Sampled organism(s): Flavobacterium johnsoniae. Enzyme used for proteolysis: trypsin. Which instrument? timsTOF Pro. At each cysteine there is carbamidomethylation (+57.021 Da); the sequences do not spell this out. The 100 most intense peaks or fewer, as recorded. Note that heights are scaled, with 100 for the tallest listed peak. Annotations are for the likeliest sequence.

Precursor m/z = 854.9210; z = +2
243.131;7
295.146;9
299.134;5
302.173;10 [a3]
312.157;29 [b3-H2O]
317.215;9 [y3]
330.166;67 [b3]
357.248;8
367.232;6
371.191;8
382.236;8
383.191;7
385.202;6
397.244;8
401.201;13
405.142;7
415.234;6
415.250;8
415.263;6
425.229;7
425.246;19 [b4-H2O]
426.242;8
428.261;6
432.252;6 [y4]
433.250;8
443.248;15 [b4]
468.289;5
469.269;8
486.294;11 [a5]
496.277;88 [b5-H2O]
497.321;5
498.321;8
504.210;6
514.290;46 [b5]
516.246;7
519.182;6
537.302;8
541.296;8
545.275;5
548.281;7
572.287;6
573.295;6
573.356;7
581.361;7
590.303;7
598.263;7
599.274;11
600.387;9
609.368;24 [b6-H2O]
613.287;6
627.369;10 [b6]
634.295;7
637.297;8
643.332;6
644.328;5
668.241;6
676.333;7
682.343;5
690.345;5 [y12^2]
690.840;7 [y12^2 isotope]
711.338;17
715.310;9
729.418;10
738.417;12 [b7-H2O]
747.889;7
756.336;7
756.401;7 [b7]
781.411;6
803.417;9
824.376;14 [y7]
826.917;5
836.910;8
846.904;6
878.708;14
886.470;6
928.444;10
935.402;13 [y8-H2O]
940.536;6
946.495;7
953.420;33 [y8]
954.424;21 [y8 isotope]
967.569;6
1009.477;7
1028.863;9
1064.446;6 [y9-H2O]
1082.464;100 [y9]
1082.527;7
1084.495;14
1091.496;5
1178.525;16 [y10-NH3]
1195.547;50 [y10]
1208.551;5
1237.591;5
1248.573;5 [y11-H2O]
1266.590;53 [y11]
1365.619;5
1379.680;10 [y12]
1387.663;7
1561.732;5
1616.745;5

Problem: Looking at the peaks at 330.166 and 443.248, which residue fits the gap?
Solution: Subtraction gives 113.082, which matches the residue mass of leucine or isoleucine (L/I) (113.084).

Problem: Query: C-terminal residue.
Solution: Lysine, i.e. K.

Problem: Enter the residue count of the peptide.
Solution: Number of residues: 15.

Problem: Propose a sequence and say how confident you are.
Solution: ESILALEENYDN(deam)GLK (confidence 95%)

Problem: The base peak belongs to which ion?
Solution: The peak at m/z 1082.464 comes from y9, that is, the last 9 residues (EENYDNGLK), charge 1+.

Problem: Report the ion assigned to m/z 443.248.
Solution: m/z 443.248 = b4; the first 4 residues (ESIL), charge 1+.